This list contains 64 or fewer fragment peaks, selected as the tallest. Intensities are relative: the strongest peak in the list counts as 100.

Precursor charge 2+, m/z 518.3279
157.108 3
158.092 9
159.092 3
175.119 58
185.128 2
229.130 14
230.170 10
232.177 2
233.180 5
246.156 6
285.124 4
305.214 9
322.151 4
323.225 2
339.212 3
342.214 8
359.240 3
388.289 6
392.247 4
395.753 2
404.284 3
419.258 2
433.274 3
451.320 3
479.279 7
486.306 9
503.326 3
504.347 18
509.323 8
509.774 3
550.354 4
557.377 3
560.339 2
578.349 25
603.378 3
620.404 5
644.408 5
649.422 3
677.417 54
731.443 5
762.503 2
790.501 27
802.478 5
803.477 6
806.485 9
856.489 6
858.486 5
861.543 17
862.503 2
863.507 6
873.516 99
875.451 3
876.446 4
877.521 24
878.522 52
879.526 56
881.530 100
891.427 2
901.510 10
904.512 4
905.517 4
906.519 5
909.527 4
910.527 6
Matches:
- [TMTpro]-SSVVIAR (99%)
Elemental formula: C39[13C]7H83N11[15N]2O13 | Calculated mass: 1034.6409 Da | Error: +0.4 ppm | Share of listed intensity explained: 35% | Observed mass: 1034.641 Da | Order taken from the database: none
Assignments:
ion	m/z
y(1)-H2O	157.11
y(1)-NH3	158.09
y(1)	175.12
y(2)-NH3	229.13
y(2)	246.16
tag ion	305.21
y(3)-NH3	342.21
y(3)	359.24
b(1)	392.25
b(2)	479.28
prec-H2O++	509.32
a(3)	550.35
y(5)	557.38
b(3)-H2O	560.34
b(3)	578.35
y(6)	644.41
a(4)	649.42
b(4)	677.42
a(5)	762.50
b(5)	790.50
b(6)	861.54

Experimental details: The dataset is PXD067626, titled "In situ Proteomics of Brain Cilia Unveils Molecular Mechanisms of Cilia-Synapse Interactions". The sample derives from Mus musculus. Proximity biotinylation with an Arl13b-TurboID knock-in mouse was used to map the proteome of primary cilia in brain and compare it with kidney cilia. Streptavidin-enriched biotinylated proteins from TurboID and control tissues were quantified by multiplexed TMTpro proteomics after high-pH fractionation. The sample: extract: streptavidin-enriched biotinylated proteins; fraction: fraction 7. enzyme=trypsin. Fragmentation = HCD.